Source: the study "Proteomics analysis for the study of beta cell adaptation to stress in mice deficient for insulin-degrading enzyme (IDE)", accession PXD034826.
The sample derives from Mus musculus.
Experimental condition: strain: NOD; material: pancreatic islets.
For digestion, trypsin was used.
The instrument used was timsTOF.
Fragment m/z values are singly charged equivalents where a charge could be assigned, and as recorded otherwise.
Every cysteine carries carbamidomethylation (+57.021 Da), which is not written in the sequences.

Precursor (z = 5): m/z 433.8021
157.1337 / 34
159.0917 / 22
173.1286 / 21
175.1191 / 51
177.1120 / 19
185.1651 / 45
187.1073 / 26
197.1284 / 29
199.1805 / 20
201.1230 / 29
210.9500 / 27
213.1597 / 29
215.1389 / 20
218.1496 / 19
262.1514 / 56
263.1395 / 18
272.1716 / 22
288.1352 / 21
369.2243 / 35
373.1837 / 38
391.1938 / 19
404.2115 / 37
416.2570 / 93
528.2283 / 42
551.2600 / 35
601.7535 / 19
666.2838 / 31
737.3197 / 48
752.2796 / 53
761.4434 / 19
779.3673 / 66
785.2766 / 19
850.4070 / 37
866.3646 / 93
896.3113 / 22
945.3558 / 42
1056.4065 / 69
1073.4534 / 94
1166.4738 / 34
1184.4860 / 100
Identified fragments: 201.1230 [y2-NH3]; 218.1496 [y2]; 404.2115 [y4]; 528.2283 [y10-H2O²⁺]; 551.2600 [b5]; 601.7535 [y11²⁺]; 779.3673 [b7]; 850.4070 [b8]; 1073.4534 [y10]; 1184.4860 [y11-H2O]
What it could be:
- LGEHNIDALEGGEQFIDAAK with a calcium ion in place of two protons (+37.947 Da) (unlocalised) - about even
Precursor neutral mass: 2163.974 Da